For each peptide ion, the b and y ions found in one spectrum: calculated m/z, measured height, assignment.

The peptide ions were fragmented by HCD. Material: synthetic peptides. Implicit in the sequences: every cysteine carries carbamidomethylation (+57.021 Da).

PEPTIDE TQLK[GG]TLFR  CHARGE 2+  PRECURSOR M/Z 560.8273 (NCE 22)
• pico 946.54 intens. 11 b7
• pico 891.54 intens. 100 y6
• pico 799.47 intens. 10 b6
• pico 778.46 intens. 48 y5
• pico 686.38 intens. 5 b5
• pico 585.34 intens. 20 b4
• pico 536.32 intens. 34 y4
• pico 510.30 intens. 10 y7^2+
• pico 446.27 intens. 25 y6^2+
• pico 435.27 intens. 8 y3
• pico 343.20 intens. 19 b3
• pico 322.19 intens. 18 y2
• pico 230.11 intens. 76 b2
• pico 175.12 intens. 14 y1

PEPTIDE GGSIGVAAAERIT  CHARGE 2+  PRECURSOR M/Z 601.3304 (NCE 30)
• pico 1000.58 intens. 2 y10
• pico 969.51 intens. 4 b11
• pico 887.49 intens. 86 y9
• pico 830.47 intens. 22 y8
• pico 731.40 intens. 100 y7
• pico 660.37 intens. 49 y6
• pico 613.33 intens. 2 b8
• pico 589.33 intens. 27 y5
• pico 542.29 intens. 3 b7
• pico 518.29 intens. 10 y4
• pico 500.79 intens. 1 y10^2+
• pico 485.26 intens. 3 b11^2+
• pico 471.26 intens. 5 b6
• pico 389.25 intens. 7 y3
• pico 372.19 intens. 7 b5
• pico 315.17 intens. 6 b4
• pico 233.15 intens. 2 y2
• pico 202.08 intens. 12 b3
• pico 120.07 intens. 2 y1

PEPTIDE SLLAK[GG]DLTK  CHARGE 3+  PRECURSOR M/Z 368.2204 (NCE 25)
• pico 789.45 intens. 84 y6
• pico 718.41 intens. 69 y5
• pico 627.38 intens. 2 b5
• pico 508.31 intens. 3 y8^2+
• pico 476.27 intens. 46 y4
• pico 451.77 intens. 100 y7^2+
• pico 428.25 intens. 5 b7^2+
• pico 395.23 intens. 47 y6^2+
• pico 385.24 intens. 2 b4
• pico 361.24 intens. 22 y3
• pico 359.71 intens. 13 y5^2+
• pico 314.21 intens. 8 b3
• pico 248.16 intens. 26 y2
• pico 201.12 intens. 74 b2
• pico 147.11 intens. 27 y1

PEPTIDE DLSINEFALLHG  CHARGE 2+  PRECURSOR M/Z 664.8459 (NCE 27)
• pico 1100.57 intens. 56 y10
• pico 1013.54 intens. 24 y9
• pico 900.46 intens. 100 y8
• pico 890.43 intens. 3 b8
• pico 786.41 intens. 23 y7
• pico 672.32 intens. 6 b6
• pico 657.37 intens. 37 y6
• pico 550.79 intens. 5 y10^2+
• pico 543.28 intens. 2 b5
• pico 510.30 intens. 24 y5
• pico 507.27 intens. 3 y9^2+
• pico 450.73 intens. 5 y8^2+
• pico 439.27 intens. 18 y4
• pico 429.23 intens. 4 b4
• pico 326.18 intens. 16 y3
• pico 316.15 intens. 44 b3
• pico 229.12 intens. 54 b2
• pico 213.10 intens. 29 y2

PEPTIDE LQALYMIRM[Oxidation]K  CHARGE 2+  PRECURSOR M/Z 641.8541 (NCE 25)
• pico 1136.60 intens. 4 b9
• pico 1041.56 intens. 100 y8
• pico 989.56 intens. 9 b8
• pico 970.52 intens. 35 y7
• pico 857.44 intens. 69 y6
• pico 720.37 intens. 4 b6
• pico 694.37 intens. 37 y5
• pico 589.33 intens. 5 b5
• pico 585.31 intens. 26 y9^2+
• pico 568.80 intens. 2 b9^2+
• pico 563.33 intens. 16 y4
• pico 521.28 intens. 35 y8^2+
• pico 485.76 intens. 4 y7^2+
• pico 450.25 intens. 19 y3
• pico 429.22 intens. 4 y6^2+
• pico 426.27 intens. 17 b4
• pico 313.19 intens. 73 b3
• pico 294.15 intens. 7 y2
• pico 242.15 intens. 86 b2
• pico 147.11 intens. 9 y1

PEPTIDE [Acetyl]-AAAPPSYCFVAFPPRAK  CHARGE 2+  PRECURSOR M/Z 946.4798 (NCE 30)
• pico 1636.83 intens. 7 y14
• pico 1539.78 intens. 7 y13
• pico 1442.72 intens. 1 y12
• pico 1355.69 intens. 1 y11
• pico 1192.63 intens. 4 y10
• pico 1032.60 intens. 2 y9
• pico 885.53 intens. 2 y8
• pico 854.44 intens. 2 y15^2+
• pico 818.92 intens. 100 y14^2+
• pico 786.46 intens. 5 y7
• pico 770.39 intens. 6 y13^2+
• pico 715.42 intens. 3 y6
• pico 568.36 intens. 20 y5
• pico 471.30 intens. 1 y4
• pico 353.18 intens. 2 b4
• pico 256.13 intens. 13 b3
• pico 185.09 intens. 19 b2

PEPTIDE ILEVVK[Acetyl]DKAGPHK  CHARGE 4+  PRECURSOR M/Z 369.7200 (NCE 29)
• pico 1021.58 intens. 6 y9
• pico 922.51 intens. 29 y8
• pico 752.40 intens. 46 y7
• pico 637.38 intens. 16 y6
• pico 625.35 intens. 23 y11^2+
• pico 560.83 intens. 33 y10^2+
• pico 511.29 intens. 100 y9^2+
• pico 509.28 intens. 35 y5
• pico 461.76 intens. 89 y8^2+
• pico 438.25 intens. 30 y4
• pico 376.71 intens. 20 y7^2+
• pico 356.22 intens. 14 b3
• pico 341.20 intens. 5 y9^3+
• pico 284.17 intens. 13 y2
• pico 227.18 intens. 20 b2
• pico 147.11 intens. 32 y1

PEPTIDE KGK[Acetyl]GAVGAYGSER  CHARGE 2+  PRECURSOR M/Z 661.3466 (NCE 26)
• pico 1193.59 intens. 100 y12
• pico 1147.57 intens. 24 b12
• pico 1136.57 intens. 12 y11
• pico 966.46 intens. 69 y10
• pico 909.44 intens. 13 y9
• pico 874.48 intens. 10 b9
• pico 838.41 intens. 39 y8
• pico 739.34 intens. 79 y7
• pico 711.41 intens. 9 b8
• pico 597.30 intens. 30 y12^2+
• pico 583.36 intens. 34 b6
• pico 568.79 intens. 9 y11^2+
• pico 484.29 intens. 33 b5
• pico 448.22 intens. 8 y4
• pico 356.23 intens. 38 b3
• pico 175.12 intens. 26 y1

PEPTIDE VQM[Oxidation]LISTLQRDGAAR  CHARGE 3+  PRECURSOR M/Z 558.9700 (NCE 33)
• pico 789.42 intens. 5 b7
• pico 788.42 intens. 5 y14^2+
• pico 724.39 intens. 93 y13^2+
• pico 715.38 intens. 4 b13^2+
• pico 650.87 intens. 100 y12^2+
• pico 601.34 intens. 4 b5
• pico 594.33 intens. 86 y11^2+
• pico 537.79 intens. 99 y10^2+
• pico 494.27 intens. 11 y9^2+
• pico 489.24 intens. 4 y5
• pico 488.25 intens. 4 b4
• pico 443.75 intens. 7 y8^2+
• pico 387.20 intens. 3 y7^2+
• pico 375.17 intens. 18 b3
• pico 374.21 intens. 31 y4
• pico 323.17 intens. 3 y6^2+
• pico 228.13 intens. 54 b2
• pico 175.12 intens. 19 y1

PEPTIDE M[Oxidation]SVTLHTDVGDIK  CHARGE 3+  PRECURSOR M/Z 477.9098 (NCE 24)
• pico 1172.53 intens. 2 b11
• pico 901.41 intens. 2 b8
• pico 884.45 intens. 5 y8
• pico 747.39 intens. 16 y7
• pico 685.33 intens. 1 b6
• pico 646.34 intens. 7 y6
• pico 642.84 intens. 33 y12^2+
• pico 599.33 intens. 33 y11^2+
• pico 586.77 intens. 19 b11^2+
• pico 549.79 intens. 57 y10^2+
• pico 548.27 intens. 2 b5
• pico 531.31 intens. 10 y5
• pico 500.74 intens. 3 b9^2+
• pico 499.27 intens. 17 y9^2+
• pico 451.21 intens. 4 b8^2+
• pico 442.73 intens. 19 y8^2+
• pico 435.19 intens. 2 b4
• pico 432.25 intens. 8 y4
• pico 393.69 intens. 1 b7^2+
• pico 374.20 intens. 2 y7^2+
• pico 343.17 intens. 5 b6^2+
• pico 334.14 intens. 9 b3
• pico 260.20 intens. 100 y2
• pico 235.07 intens. 16 b2
• pico 147.11 intens. 14 y1